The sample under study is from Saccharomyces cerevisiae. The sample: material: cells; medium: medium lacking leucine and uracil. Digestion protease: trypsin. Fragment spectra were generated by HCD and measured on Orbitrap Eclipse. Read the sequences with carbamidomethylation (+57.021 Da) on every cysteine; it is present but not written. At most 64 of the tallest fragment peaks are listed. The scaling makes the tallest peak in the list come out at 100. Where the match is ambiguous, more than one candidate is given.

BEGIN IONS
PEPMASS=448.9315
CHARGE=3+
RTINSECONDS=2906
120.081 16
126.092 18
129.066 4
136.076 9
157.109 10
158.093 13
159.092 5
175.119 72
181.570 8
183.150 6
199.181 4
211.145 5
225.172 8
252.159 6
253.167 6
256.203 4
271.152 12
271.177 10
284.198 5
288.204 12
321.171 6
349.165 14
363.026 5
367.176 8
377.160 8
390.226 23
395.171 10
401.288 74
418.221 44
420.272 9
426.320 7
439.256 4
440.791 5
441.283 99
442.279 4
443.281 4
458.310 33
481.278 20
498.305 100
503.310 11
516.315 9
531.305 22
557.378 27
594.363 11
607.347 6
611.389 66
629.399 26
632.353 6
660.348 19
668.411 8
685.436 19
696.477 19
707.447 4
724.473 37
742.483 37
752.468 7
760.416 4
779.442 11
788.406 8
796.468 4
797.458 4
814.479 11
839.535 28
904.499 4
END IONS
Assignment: RNFIEQVK(ac)LR (prob. 99%)
Formula: C60H101N19O16; Calculated monoisotopic mass: 1343.7674 Da; Precursor error: +3.9 ppm; Matched intensity: 46%; Bonds covered: 8 of 9; From protein: Eukaryotic initiation factor 4F subunit p150 (TIF4631, P39935); Residues: 207-216; Observed mass: 1343.773 Da
Labelled peaks:
120.081: imm. F
126.092: imm. K(ac)-17
157.109: y1-18
158.093: y1-17
175.119: y1
256.203: int K(ac)L-28
271.152: b2
271.177: y2-17
284.198: int K(ac)L
288.204: y2
390.226: a3
418.221: b3
441.283: y3-17
458.310: y3
503.310: a4
531.305: b4
557.378: y4
632.353: a5
660.348: b5
668.411: y5-17
685.436: y5
760.416: a6
788.406: b6
796.468: y6-18
797.458: y6-17
814.479: y6